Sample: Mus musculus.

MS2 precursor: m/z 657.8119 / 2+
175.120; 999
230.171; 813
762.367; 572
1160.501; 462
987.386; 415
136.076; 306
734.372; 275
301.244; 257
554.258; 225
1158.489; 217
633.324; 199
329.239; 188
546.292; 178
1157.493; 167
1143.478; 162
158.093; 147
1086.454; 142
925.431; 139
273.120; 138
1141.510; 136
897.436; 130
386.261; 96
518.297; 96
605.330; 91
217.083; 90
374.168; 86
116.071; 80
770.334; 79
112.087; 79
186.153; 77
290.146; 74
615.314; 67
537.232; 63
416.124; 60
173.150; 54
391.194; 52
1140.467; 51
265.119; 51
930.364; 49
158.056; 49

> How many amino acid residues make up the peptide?
9 residues long.

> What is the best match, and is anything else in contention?
1. (tmt)-VGC(cam)SEYTNR, probable

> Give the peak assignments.
112.087 imm. R-NH3; 136.076 imm. Y; 158.093 y1-NH3; 175.120 y1; 217.083 int SE; 230.171 cleaved tag; 265.119 int YT; 301.244 a1; 329.239 b1; 386.261 b2; 518.297 a3; 546.292 b3; 605.330 a4; 615.314 b4-H2O; 633.324 b4; 734.372 a5; 762.367 b5; 897.436 a6; 925.431 b6

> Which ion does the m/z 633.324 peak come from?
At m/z 633.324: b4, corresponding to the first 4 residues (VGCS), charge 1+.